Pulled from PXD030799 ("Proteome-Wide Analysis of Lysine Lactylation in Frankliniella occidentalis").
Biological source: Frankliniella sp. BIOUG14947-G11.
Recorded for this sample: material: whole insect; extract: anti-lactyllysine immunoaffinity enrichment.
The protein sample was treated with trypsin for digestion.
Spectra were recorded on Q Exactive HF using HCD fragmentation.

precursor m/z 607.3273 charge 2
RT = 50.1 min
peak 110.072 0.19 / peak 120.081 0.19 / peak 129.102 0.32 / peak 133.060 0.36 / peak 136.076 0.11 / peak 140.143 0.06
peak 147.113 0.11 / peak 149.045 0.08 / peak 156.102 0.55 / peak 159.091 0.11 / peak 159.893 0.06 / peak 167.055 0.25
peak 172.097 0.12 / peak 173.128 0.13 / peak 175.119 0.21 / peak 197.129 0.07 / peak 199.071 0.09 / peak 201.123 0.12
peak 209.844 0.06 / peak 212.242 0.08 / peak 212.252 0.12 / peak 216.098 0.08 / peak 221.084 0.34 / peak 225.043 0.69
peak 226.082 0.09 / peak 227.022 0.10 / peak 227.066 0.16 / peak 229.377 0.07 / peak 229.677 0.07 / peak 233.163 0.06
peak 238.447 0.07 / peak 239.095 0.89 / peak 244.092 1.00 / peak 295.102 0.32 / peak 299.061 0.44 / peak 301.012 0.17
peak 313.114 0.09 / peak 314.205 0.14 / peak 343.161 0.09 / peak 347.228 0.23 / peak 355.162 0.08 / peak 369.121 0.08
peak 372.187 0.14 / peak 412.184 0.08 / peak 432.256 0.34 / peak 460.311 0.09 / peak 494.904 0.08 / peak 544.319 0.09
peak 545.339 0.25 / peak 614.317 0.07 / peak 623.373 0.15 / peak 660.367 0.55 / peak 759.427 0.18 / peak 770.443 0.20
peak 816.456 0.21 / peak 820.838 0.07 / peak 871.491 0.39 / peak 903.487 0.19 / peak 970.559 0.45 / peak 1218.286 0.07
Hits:
1) DQVTFYLK(lac)K (90%)
Intensity explained: 31%
Cleavages seen: 7 of 8
Protein match: glutathione transferase (LOC113203382, A0A6J1S3R3)
Neutral mass: 1212.640 Da
Marked peaks:
peak 110.072 0.19 "unknown" / peak 120.081 0.19 "immonium F" / peak 129.102 0.32 "y1-H2O" / peak 133.060 0.36 "unknown" / peak 136.076 0.11 "immonium Y" / peak 140.143 0.06 "unknown"
peak 147.113 0.11 "y1" / peak 149.045 0.08 "unknown" / peak 156.102 0.55 "unknown" / peak 159.091 0.11 "unknown" / peak 159.893 0.06 "unknown" / peak 167.055 0.25 "unknown"
peak 172.097 0.12 "unknown" / peak 173.128 0.13 "unknown" / peak 175.119 0.21 "unknown" / peak 197.129 0.07 "unknown" / peak 199.071 0.09 "unknown" / peak 201.123 0.12 "unknown"
peak 209.844 0.06 "unknown" / peak 212.242 0.08 "unknown" / peak 212.252 0.12 "unknown" / peak 216.098 0.08 "a2" / peak 221.084 0.34 "unknown" / peak 225.043 0.69 "unknown"
peak 226.082 0.09 "b2-H2O" / peak 227.022 0.10 "unknown" / peak 227.066 0.16 "b2-NH3" / peak 229.377 0.07 "unknown" / peak 229.677 0.07 "unknown" / peak 233.163 0.06 "unknown"
peak 238.447 0.07 "unknown" / peak 239.095 0.89 "unknown" / peak 244.092 1.00 "b2" / peak 295.102 0.32 "unknown" / peak 299.061 0.44 "unknown" / peak 301.012 0.17 "unknown"
peak 313.114 0.09 "unknown" / peak 314.205 0.14 "unknown" / peak 343.161 0.09 "b3" / peak 347.228 0.23 "y2" / peak 355.162 0.08 "unknown" / peak 369.121 0.08 "unknown"
peak 372.187 0.14 "unknown" / peak 412.184 0.08 "internal TFY" / peak 432.256 0.34 "unknown" / peak 460.311 0.09 "y3" / peak 494.904 0.08 "unknown" / peak 544.319 0.09 "unknown"
peak 545.339 0.25 "unknown" / peak 614.317 0.07 "unknown" / peak 623.373 0.15 "y4" / peak 660.367 0.55 "unknown" / peak 759.427 0.18 "unknown" / peak 770.443 0.20 "y5"
peak 816.456 0.21 "unknown" / peak 820.838 0.07 "unknown" / peak 871.491 0.39 "y6" / peak 903.487 0.19 "unknown" / peak 970.559 0.45 "y7" / peak 1218.286 0.07 "unknown"